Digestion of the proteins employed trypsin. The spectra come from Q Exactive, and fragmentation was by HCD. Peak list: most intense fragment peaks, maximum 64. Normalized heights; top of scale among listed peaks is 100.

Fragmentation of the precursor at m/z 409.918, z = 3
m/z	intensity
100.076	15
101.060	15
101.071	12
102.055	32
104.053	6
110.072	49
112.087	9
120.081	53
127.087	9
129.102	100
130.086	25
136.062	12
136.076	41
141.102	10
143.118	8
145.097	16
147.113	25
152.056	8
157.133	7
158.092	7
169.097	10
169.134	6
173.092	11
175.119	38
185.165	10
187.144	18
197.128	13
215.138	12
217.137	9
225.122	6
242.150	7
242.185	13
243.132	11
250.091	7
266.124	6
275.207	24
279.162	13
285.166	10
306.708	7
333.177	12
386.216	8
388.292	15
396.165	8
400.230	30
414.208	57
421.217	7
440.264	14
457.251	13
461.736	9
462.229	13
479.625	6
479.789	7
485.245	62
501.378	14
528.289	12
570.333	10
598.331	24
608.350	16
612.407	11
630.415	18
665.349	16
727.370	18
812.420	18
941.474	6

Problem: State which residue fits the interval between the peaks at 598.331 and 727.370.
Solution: The difference is 129.039, which corresponds to glutamate (E), residue mass 129.043.

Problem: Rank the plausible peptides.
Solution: EQLRAEILKK (90%)

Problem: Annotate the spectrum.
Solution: 101.071: Imm-Q | 102.055: a1+ | 112.087: Imm-R-NH3 | 129.102: y1-H2O+ | 130.086: y1-NH3+ | 147.113: y1+ | 275.207: y2+ | 306.708: y5-H2O++ | 388.292: y3+ | 501.378: y4+ | 570.333: a5+ | 598.331: b5+ | 612.407: y5-H2O+ | 630.415: y5+ | 727.370: b6+

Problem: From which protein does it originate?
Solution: Nucleosome-remodeling factor subunit BPTF (BPTF, Q12830), residues 2746 to 2755.

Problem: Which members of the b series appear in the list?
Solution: b5 and b6.